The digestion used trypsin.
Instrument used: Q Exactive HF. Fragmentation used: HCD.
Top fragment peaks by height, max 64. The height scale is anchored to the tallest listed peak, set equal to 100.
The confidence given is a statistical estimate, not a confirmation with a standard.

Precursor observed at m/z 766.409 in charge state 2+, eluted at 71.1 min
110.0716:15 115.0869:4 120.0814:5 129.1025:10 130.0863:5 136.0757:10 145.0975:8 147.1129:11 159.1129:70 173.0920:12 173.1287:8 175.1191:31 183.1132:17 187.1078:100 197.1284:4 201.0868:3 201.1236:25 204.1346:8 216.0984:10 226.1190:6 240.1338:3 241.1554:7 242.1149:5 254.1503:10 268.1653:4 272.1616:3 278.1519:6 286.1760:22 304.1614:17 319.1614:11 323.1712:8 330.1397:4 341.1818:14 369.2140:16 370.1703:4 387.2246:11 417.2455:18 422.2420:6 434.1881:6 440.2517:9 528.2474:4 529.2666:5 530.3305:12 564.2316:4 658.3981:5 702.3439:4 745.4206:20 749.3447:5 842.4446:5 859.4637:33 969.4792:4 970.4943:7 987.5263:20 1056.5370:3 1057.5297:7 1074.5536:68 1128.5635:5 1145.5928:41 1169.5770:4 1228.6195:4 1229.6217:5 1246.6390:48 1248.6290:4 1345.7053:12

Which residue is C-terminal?
Arginine, R.

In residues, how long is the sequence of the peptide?
The peptide has 14 residues.

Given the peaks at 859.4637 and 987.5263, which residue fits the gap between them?
Here the gap is 128.0626, a match for glutamine (Q) with its residue mass of 128.0586.

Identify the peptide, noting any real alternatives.
1. SVVTASQNSQLLER - very high

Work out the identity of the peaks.
175.1191 is y_1, 304.1614 is y_2, 417.2455 is y_3, 530.3305 is y_4, 745.4206 is y_6, 859.4637 is y_7, 987.5263 is y_8, 1074.5536 is y_9, 1145.5928 is y_10, 1246.6390 is y_11, 1345.7053 is y_12, 187.1078 is b_2, 286.1760 is b_3, 387.2246 is b_4, 842.4446 is y_7-NH3, 970.4943 is y_8-NH3, 1056.5370 is y_9-H2O, 1057.5297 is y_9-NH3, 529.2666 is y_9-NH3++, 1128.5635 is y_10-NH3, 1228.6195 is y_11-H2O, 1229.6217 is y_11-NH3, 268.1653 is b_3-H2O, 369.2140 is b_4-H2O, 440.2517 is b_5-H2O, 159.1129 is a_2, 145.0975 is TA-CO internal, 173.0920 is TA internal, 173.1287 is VT-CO internal, 183.1132 is VT-H2O internal, 201.1236 is VT internal, 216.0984 is SQ internal, 254.1503 is VTA-H2O internal, 272.1616 is VTA internal, 330.1397 is SQN internal

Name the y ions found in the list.
y1, y2, y3, y4, y6, y7, y8, y9, y10, y11 and y12.

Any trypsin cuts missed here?
There are none.